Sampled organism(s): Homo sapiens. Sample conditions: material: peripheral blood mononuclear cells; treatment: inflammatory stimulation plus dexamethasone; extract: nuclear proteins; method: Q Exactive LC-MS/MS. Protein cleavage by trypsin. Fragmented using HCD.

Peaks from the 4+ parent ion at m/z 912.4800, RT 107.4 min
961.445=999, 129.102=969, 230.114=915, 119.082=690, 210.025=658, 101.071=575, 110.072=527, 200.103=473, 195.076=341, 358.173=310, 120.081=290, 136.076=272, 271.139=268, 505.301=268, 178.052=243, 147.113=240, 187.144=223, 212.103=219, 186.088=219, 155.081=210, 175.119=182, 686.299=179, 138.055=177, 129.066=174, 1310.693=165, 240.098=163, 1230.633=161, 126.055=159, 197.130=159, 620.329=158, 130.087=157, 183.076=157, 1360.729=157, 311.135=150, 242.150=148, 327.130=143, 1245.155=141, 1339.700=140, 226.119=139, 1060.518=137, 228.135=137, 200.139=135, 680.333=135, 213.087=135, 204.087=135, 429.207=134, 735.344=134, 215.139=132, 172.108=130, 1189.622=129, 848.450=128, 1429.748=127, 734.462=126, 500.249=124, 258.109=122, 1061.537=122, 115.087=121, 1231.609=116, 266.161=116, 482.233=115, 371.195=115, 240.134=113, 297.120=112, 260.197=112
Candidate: TQQAAQAN[Deamidated]ITLQEQIEAIHKAKGLVPEDDTKEK
Posterior probability: 0.35
Could also be: TQQAAQ[Deamidated]ANITLQEQIEAIHKAKGLVPEDDTKEK (confidence 0.20); TQQAAQANITLQEQIEAIHKAKGLVPEDDTKEK isolated at M+1 (confidence 0.15); TQQAAQANITLQ[Deamidated]EQIEAIHKAKGLVPEDDTKEK (confidence 0.15)
Source protein: Splicing factor 3A subunit 1 (SF3A1, Q15459) | Protein positions: 512-544 | Organism: Homo sapiens
Marked peaks (first sequence): 147.113 y1 | 505.301 y4 | 620.329 y5 | 735.344 y6 | 961.445 y8 | 1060.518 y9 | 1230.633 y11 | 1429.748 y13 | 1189.622 y21(2+) | 1360.729 y24(2+) | 230.114 b2 | 358.173 b3 | 429.207 b4 | 500.249 b5 | 129.102 y1-H2O | 130.087 y1-NH3 | 1245.155 y22-NH3(2+) | 212.103 b2-H2O | 213.087 b2-NH3 | 482.233 b5-H2O | 271.139 internal-QAA | 371.195 internal-LQE | 686.299 internal-PEDDTK | 101.071 Imm-Q | 110.072 Imm-H